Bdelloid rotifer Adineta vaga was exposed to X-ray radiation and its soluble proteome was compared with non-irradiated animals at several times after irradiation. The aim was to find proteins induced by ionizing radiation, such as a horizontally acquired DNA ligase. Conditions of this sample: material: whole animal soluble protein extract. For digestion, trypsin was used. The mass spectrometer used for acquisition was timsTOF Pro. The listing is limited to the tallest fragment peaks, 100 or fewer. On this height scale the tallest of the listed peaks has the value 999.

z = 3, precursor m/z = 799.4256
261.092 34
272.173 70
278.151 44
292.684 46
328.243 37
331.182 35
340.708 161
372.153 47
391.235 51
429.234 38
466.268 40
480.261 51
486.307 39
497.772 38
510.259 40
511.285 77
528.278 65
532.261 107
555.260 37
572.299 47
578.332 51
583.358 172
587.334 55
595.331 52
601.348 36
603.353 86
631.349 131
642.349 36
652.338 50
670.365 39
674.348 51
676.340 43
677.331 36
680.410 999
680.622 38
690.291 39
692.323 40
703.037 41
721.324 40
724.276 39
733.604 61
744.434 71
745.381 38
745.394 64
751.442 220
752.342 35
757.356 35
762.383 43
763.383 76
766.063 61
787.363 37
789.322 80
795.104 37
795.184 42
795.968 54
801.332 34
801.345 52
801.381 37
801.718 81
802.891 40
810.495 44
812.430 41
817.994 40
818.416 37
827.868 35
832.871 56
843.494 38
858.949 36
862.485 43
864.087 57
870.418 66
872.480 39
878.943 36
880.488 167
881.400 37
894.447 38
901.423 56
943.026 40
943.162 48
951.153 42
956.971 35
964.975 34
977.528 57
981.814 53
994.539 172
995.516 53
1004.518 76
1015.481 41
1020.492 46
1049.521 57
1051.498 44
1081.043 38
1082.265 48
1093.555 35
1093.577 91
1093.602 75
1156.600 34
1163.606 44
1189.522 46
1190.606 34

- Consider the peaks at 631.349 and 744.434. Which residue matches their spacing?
  For a gap of 113.085, the match is leucine or isoleucine (L/I), with residue mass 113.084.

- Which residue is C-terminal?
  Arginine (R).

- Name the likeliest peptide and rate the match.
  1. GLAIFELMEWIVNEAPPTLPR, probability 99%

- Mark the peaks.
  272.173 [y2], 486.307 [y4], 583.358 [y5], 680.410 [y6], 340.708 [y6++], 751.442 [y7], 880.488 [y8], 994.539 [y9], 497.772 [y9++], 1093.602 [y10], 631.349 [b6], 744.434 [b7], 1004.518 [b9], 1190.606 [b10], 862.485 [y8-H2O], 595.331 [y11-NH3++], 818.416 [y14-NH3++], 603.353 [a6]

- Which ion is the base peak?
  That's y6 at m/z 680.410, in other words the last 6 residues (PPTLPR), charge 1+.

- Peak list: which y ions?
  y2, y4, y5, y6, y7, y8, y9 and y10.